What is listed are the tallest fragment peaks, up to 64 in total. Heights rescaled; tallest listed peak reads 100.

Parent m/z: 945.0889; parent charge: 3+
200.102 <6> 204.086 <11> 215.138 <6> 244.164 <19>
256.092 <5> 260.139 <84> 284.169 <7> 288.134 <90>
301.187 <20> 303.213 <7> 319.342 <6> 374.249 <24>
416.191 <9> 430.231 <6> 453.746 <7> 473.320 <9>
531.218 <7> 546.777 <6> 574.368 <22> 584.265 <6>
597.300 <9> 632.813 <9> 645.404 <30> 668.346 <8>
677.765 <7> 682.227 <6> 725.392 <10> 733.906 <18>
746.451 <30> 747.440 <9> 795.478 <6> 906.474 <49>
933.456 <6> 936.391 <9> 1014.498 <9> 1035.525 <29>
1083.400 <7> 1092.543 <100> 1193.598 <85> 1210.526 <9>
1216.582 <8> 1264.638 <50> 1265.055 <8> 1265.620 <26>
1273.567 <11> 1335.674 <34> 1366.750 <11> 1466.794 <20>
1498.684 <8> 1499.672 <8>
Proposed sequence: TWQDC(+57.02)DYKDSAQAATGEC(+57.02)TATVAKR
Confidence in the match: secure, 99%
Molecular formula: C116H181N35O44S2
Share of listed intensity explained: 74%
Backbone bonds with an ion: 16 of 24
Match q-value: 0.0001
Precursor neutral mass: 2832.245 Da
Matched peaks: y_2 = 303.213; y_3 = 374.249; y_4 = 473.320; y_5 = 574.368; y_6 = 645.404; y_7 = 746.451; y_8 = 906.474; y_8^2+ = 453.746; y_9 = 1035.525; y_10 = 1092.543; y_10^2+ = 546.777; y_11 = 1193.598; y_11^2+ = 597.300; y_12 = 1264.638; y_12^2+ = 632.813; y_13 = 1335.674; y_13^2+ = 668.346; y_19^2+ = 1014.498; y_23^2+ = 1273.567; b_2 = 288.134; b_3 = 416.191; b_4 = 531.218; y_23-NH3^2+ = 1265.055; a_2 = 260.139; int(AQ) = 200.102

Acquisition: enzyme=trypsin.